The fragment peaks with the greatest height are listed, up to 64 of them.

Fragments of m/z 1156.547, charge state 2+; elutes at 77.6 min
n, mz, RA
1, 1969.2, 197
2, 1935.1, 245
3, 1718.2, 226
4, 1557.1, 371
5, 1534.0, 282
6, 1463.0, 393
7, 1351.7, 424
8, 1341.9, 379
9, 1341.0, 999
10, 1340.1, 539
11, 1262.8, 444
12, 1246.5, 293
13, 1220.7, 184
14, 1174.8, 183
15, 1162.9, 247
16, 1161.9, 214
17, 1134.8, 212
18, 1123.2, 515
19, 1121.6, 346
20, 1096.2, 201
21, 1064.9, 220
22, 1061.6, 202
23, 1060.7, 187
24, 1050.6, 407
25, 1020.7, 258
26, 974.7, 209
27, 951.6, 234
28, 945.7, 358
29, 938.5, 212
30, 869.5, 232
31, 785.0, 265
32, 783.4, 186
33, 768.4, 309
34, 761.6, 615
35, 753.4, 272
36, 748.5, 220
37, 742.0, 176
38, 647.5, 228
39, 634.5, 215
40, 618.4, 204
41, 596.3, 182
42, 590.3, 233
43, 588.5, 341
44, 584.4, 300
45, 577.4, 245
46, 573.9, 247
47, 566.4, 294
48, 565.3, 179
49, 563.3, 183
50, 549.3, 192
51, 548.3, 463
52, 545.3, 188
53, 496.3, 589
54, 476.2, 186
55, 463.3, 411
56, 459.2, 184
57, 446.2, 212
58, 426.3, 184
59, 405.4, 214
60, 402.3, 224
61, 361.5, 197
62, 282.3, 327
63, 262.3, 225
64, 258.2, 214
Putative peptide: TSDGYALAAEATTN[Deamidated]GAGLVADSQK (prob. 0.90)
Modified residues: deamidation on N14 | Formula: C96H154N26O40 | Theoretical neutral mass: 2311.0816 Da | Explained intensity: 31% | From protein: Tetratricopeptide repeat protein (DR_1200, Q9RV30) | Organism: Deinococcus radiodurans | Residues the ladder does not order: T1-G4, Y5-A6, L7-A8, E10-A11, G15-L18, A20-K24
Fragment matches: 761.6 (b8-H2O), 496.3 (a5), 548.3 (y5), 1262.8 (y13), 1050.6 (b11), 1463.0 (y15), 945.7 (y10), 1534.0 (y16), 577.4 (b6-H2O), 1935.1 (y20-NH3), 951.6 (a10), 647.5 (y6), 1718.2 (y18), 258.2 (y2-NH3), 1161.9 (y12), 361.5 (b4), 549.3 (y5 isotope), 1060.7 (y11)

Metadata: Sample: Deinococcus radiodurans R1 = ATCC 13939 = DSM 20539. The sample: strain: R1 (ATCC 13939); material: whole-cell lysate; genotype: wild type; treatment: 8-oxoG-modified RNA bait; medium: TGY; time: harvested at OD600 0.8; extract: RNA affinity pull-down eluate. The digest was prepared with trypsin. MS2 fragmentation method: HCD. Low-resolution MS/MS; allow 0.5 m/z on fragment masses.